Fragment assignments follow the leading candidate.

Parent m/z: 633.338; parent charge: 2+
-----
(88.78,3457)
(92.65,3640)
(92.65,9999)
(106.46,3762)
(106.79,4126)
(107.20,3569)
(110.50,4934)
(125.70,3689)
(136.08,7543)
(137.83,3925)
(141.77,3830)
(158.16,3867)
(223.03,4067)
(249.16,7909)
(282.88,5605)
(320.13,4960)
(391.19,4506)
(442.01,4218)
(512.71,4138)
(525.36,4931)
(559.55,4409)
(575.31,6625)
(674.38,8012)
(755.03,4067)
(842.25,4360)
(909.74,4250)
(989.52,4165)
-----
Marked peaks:
- 391.19: y3 +ESR
- 575.31: y5 +AI
- 674.38: y6 +V
- 989.52: y9 +DSL
- 249.16: a2
- 136.08: imm Y
Call: IYDSLVAIESR
Confidence: probable, 90%
Next best: none close
Modifications: none
Formula: C56H92N14O19
Calculated mass: 1264.6663 Da
Explained intensity: 29%
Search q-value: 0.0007
Source protein: Suppressor of tumorigenicity 14 protein homolog (st14a, A0A671XMG9)
Protein positions: 268-278
Species: Sparus aurata
Observed mass: 1264.661 Da

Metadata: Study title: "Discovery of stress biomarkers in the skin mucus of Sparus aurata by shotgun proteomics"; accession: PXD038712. In terms of species, the sample is from Sparus aurata. Sample conditions: material: skin mucus; treatment: hypoxia. For digestion, trypsin was used. Acquired on Q Exactive.